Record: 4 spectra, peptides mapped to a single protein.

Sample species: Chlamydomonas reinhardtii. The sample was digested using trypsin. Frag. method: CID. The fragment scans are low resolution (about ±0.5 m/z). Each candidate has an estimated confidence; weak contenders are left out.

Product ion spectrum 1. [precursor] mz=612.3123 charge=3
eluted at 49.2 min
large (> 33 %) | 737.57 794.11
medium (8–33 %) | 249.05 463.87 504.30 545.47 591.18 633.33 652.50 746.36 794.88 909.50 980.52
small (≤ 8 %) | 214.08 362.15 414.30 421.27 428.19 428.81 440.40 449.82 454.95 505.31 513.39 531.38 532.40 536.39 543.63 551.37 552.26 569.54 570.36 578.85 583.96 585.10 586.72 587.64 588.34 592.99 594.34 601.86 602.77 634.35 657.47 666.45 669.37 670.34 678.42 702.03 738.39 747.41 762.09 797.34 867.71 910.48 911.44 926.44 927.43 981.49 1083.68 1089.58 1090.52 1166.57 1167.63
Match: TM[+15.9949]IAVHWAYLEPM[+15.9949]LK
Match confidence: confident, 99%
Peak annotations: 504.30: y4, 633.33: y5 +E, 746.36: y6 +L, 909.50: y7 +Y, 980.52: y8 +A, 1166.57: y9 +W, 583.96: y9(2+), 652.50: y10(2+) +H, 702.03: y11(2+) +V, 737.57: y12(2+) +A, 794.11: y13(2+) +I, 249.05: b2 +TM[+15.9949], 362.15: b3 +I, 669.37: b6 +AVH, 428.19: b7(2+) +W, 926.44: b8 +A, 463.87: b8(2+), 1089.58: b9 +Y, 545.47: b9(2+), 601.86: b10(2+) +L, 666.45: b11(2+) +E, 505.31: y4+i, 634.35: y5+i, 670.34: b6+i, 747.41: y6+i, 910.48: y7+i, 927.43: b8+i, 981.49: y8+i, 1090.52: b9+i, 1167.63: y9+i

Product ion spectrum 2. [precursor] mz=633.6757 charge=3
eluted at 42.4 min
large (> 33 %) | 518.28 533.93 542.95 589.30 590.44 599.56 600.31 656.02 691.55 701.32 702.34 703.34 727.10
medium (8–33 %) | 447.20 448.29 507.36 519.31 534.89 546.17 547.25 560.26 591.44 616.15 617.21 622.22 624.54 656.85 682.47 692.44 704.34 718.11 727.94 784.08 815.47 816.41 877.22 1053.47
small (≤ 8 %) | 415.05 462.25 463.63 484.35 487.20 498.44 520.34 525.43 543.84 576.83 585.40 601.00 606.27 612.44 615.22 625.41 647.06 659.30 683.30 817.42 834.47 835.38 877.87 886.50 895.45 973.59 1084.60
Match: RSSELGAPQSAIIAANWK
Match confidence: confident, 99%
Peak annotations: 447.20: y3 +NWK, 518.28: y4 +A, 589.30: y5 +A, 702.34: y6 +I, 815.47: y7 +I, 886.50: y8 +A, 973.59: y9 +S, 487.20: y9(2+), 600.31: y11(2+) +PQ, 701.32: b7, 463.63: b9(2+) +PQ, 507.36: b10(2+) +S, 542.95: b11(2+) +A, 599.56: b12(2+) +I, 656.02: b13(2+) +I, 691.55: b14(2+) +A, 727.10: b15(2+) +A, 784.08: b16(2+) +N, 877.22: b17(2+) +W, 533.93: b11-H2O(2+), 590.44: b12-H2O(2+), 682.47: b14-H2O(2+), 718.11: b15-H2O(2+), 448.29: y3+i, 519.31: y4+i, 816.41: y7+i

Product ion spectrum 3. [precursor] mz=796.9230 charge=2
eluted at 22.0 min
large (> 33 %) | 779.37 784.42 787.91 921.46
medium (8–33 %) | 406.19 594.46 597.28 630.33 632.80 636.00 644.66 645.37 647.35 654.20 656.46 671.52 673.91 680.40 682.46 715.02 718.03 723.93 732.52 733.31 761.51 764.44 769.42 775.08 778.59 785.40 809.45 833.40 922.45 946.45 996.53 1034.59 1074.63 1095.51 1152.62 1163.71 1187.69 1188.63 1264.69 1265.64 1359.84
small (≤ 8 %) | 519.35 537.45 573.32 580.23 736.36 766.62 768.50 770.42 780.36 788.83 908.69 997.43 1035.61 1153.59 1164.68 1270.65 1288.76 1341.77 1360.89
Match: ASAVTELHHQLTASK
Match confidence: confident, 99%
Peak annotations: 406.19: y4, 519.35: y5 +L, 647.35: y6 +Q, 784.42: y7 +H, 921.46: y8 +H, 1034.59: y9 +L, 1163.71: y10 +E, 1264.69: y11 +T, 632.80: y11(2+), 682.46: y12(2+) +V, 718.03: y13(2+) +A, 761.51: y14(2+) +S, 809.45: b8, 946.45: b9 +H, 1074.63: b10 +Q, 1187.69: b11 +L, 594.46: b11(2+), 1288.76: b12 +T, 1359.84: b13 +A, 680.40: b13(2+), 723.93: b14(2+) +S, 630.33: y6-NH3, 573.32: y10-H2O(2+), 1270.65: b12-H2O, 1341.77: b13-H2O, 787.91: p-H2O(2+), 785.40: y7+i, 922.45: y8+i, 1035.61: y9+i, 1164.68: y10+i, 1188.63: b11+i, 1265.64: y11+i, 1360.89: b13+i

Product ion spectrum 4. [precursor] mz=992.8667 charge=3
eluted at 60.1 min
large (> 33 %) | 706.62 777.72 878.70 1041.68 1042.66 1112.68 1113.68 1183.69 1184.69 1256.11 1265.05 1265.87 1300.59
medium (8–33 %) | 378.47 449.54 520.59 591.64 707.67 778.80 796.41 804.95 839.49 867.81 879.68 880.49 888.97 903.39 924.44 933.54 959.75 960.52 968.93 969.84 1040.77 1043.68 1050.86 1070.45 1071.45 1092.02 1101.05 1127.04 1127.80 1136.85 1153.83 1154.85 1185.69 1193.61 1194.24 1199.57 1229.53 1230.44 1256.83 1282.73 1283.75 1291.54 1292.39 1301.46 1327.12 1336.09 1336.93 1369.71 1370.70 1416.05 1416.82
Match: TNEVRLLTLLGLQGVSVAAYTADAAAAC[+57.0215]K
Match confidence: confident, 99%
Peak annotations: 378.47: y3 +AC[+57.0215]K, 449.54: y4 +A, 520.59: y5 +A, 591.64: y6 +A, 706.62: y7 +D, 777.72: y8 +A, 878.70: y9 +T, 1041.68: y10 +Y, 1112.68: y11 +A, 1183.69: y12 +A, 1282.73: y13 +V, 1369.71: y14 +S, 1040.77: b9, 1153.83: b10 +L, 804.95: b15(2+), 933.54: b18(2+) +SVA, 968.93: b19(2+) +A, 1101.05: b21(2+) +YT, 1229.53: b24(2+) +ADA, 1265.05: b25(2+) +A, 1300.59: b26(2+) +A, 1336.09: b27(2+) +A, 1416.05: b28(2+) +C[+57.0215], 888.97: b17-H2O(2+), 924.44: b18-H2O(2+), 1092.02: b21-H2O(2+), 1256.11: b25-H2O(2+), 1291.54: b26-H2O(2+), 1327.12: b27-H2O(2+), 707.67: y7+i, 778.80: y8+i, 879.68: y9+i, 1042.66: y10+i, 1113.68: y11+i, 1154.85: b10+i, 1184.69: y12+i, 1283.75: y13+i, 1370.70: y14+i

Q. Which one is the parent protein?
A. Fe-assimilating protein 1 (h43, Q9LD42).

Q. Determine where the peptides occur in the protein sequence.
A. TNEVRLLTLLGLQGVSVAAYTADAAAACK (242-270), TMIAVHWAYLEPMLK (281-295), ASAVTELHHQLTASK (301-315), RSSELGAPQSAIIAANWK (335-352).

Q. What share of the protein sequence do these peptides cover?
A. 21% (77 of 362 residues).